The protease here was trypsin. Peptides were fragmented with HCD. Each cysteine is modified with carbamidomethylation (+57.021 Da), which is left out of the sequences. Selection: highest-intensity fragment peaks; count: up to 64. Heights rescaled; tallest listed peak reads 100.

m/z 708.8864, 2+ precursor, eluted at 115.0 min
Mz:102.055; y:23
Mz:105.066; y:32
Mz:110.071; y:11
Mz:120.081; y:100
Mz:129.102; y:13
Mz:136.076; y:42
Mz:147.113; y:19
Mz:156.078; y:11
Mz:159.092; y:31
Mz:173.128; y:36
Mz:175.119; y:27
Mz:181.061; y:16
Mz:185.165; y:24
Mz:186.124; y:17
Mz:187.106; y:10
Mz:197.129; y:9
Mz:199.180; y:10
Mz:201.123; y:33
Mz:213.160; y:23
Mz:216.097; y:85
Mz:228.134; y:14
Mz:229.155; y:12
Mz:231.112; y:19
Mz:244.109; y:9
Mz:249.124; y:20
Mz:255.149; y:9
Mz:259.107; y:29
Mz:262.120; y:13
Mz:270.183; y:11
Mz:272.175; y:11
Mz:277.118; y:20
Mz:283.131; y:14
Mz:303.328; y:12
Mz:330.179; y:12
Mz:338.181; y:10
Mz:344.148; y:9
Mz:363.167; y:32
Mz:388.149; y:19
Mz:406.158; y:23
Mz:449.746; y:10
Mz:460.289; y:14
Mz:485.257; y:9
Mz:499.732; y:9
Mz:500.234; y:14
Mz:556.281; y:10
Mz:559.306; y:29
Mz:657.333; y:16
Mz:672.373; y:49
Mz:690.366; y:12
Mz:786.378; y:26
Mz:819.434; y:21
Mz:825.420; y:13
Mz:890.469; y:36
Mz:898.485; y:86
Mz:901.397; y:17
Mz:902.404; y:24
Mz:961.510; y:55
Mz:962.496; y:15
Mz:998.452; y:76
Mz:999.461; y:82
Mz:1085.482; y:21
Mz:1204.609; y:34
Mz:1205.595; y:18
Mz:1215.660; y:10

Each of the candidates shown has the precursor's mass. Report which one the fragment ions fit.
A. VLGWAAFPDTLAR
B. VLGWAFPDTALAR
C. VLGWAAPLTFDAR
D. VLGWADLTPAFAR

A, which is VLGWAAFPDTLAR.

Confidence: 99%
Fragment assignments:
120.081 → imm(F)
961.510 → y9
672.373 → y6
890.469 → y8
1204.609 → y11
159.092 → imm(W)
175.119 → y1
185.165 → a2
213.160 → b2
819.434 → y7
460.289 → y4
270.183 → b3